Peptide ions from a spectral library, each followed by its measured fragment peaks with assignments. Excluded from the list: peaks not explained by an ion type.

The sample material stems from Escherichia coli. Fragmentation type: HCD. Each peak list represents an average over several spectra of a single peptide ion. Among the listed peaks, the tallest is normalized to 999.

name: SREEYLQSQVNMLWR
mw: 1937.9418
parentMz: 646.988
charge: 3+
moz: [136.076, 159.092, 175.119, 214.118, 228.135, 242.150, 344.169, 361.198, 389.690, 474.284, 502.225, 605.322, 637.294, 665.287, 702.340, 719.365, 750.378, 778.372, 818.433, 878.440, 906.432, 929.465, 946.491, 975.454, 993.471, 1033.525, 1121.523, 1161.581]
relInt: [361, 79, 486, 49, 60, 107, 78, 266, 105, 244, 300, 238, 84, 881, 70, 999, 216, 751, 652, 96, 388, 101, 206, 90, 132, 525, 189, 89]
assignment: ["Imm-Y", "Imm-W", "y1", "internal VN", "internal QV", "internal LQ", "y2-NH3", "y2", "b6^2", "y3", "b4", "y4", "a5", "b5", "y5-NH3", "y5", "a6", "b6", "y6", "a7", "b7", "y7-NH3", "y7", "b8-H2O", "b8", "y8", "b9", "y9"]
Certainty: 99%

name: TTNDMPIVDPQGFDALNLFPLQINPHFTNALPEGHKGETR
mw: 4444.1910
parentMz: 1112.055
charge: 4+
moz: [310.214, 339.204, 361.120, 414.160, 432.174, 462.233, 505.757, 563.215, 660.264, 773.351, 784.410, 786.080, 835.107, 847.428, 855.402, 872.421, 895.955, 952.976, 987.449, 1009.521, 1010.507, 1065.038, 1073.544, 1123.589, 1153.600, 1170.111, 1178.621, 1243.646, 1252.159, 1295.012, 1365.721, 1409.717, 1422.269, 1457.783, 1515.302, 1729.894, 1790.905, 1904.963]
relInt: [62, 101, 44, 61, 278, 59, 60, 181, 87, 63, 87, 115, 56, 48, 71, 117, 154, 84, 86, 89, 392, 41, 69, 57, 167, 105, 999, 52, 365, 92, 181, 74, 58, 63, 55, 68, 109, 46]
assignment: ["internal PIV", "internal PLQ", "internal NDM", "b4-H2O", "b4", "y4", "y9^2", "b5", "b6", "b7", "y7", "y21^3", "y22^3", "y15^2", "b8-NH3", "b8", "y16^2", "y17^2", "b9", "y18^2", "y9", "y19-NH3^2", "y19^2", "y10", "y31^3", "y21-NH3^2", "y21^2", "y22-NH3^2", "y22^2", "y35^3", "y24^2", "y13", "y25^2", "y26^2", "y27^2", "y31^2", "y16", "y17"]
Certainty: 99%